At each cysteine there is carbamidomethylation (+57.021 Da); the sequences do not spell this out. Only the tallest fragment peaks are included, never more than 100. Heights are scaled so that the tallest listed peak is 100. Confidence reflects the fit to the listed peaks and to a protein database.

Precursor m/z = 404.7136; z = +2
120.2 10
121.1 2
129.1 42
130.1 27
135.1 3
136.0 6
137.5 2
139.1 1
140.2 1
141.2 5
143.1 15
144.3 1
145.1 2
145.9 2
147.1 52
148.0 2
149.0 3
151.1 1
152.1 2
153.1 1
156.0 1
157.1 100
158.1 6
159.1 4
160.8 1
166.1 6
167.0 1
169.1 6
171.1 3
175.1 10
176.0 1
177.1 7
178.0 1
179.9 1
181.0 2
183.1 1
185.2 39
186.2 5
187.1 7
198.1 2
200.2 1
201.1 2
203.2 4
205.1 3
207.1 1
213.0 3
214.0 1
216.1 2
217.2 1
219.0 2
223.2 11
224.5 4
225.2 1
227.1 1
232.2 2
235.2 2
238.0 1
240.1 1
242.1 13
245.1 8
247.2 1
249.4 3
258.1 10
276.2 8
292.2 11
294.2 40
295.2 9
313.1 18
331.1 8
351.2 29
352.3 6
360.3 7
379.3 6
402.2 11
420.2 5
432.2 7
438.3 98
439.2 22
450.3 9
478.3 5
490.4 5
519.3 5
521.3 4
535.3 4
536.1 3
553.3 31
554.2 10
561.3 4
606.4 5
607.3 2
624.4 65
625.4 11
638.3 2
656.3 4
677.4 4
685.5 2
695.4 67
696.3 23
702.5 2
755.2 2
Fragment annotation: 120.2 = immonium F, 129.1 = y1-H2O, 147.1 = y1, 157.1 = a2, 185.2 = b2, 276.2 = y2-H2O, 294.2 = y2, 351.2 = y3, 352.3 = y3 isotope, 420.2 = y4-H2O, 438.3 = y4, 439.2 = y4 isotope, 535.3 = y5-H2O, 553.3 = y5, 554.2 = y5 isotope, 606.4 = y6-H2O, 624.4 = y6, 625.4 = y6 isotope, 677.4 = y7-H2O, 695.4 = y7, 696.3 = y7 isotope
Candidate: LAADSGFK
Probability: 99%
Close rivals: none
Precursor mass error: -0.0 ppm; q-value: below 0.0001; Source protein: Methoxy mycolic acid synthase 1 (MSMEG_0913, A0QQX8); Protein positions: 217-224; Organism: Mycolicibacterium smegmatis

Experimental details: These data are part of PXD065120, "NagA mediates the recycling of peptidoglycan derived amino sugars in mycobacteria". Sampled organism(s): Mycolicibacterium smegmatis. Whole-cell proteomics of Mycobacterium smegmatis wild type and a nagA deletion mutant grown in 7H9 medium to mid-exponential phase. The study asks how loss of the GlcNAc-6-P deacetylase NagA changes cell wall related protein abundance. Recorded for this sample: material: whole cells; medium: Middlebrook 7H9; time: mid-exponential phase (OD600 0.8); genotype: wild type. The proteins underwent trypsin digestion. What were the spectra measured on? Orbitrap Fusion. Fragment masses are of low resolution, good to about 0.5 m/z.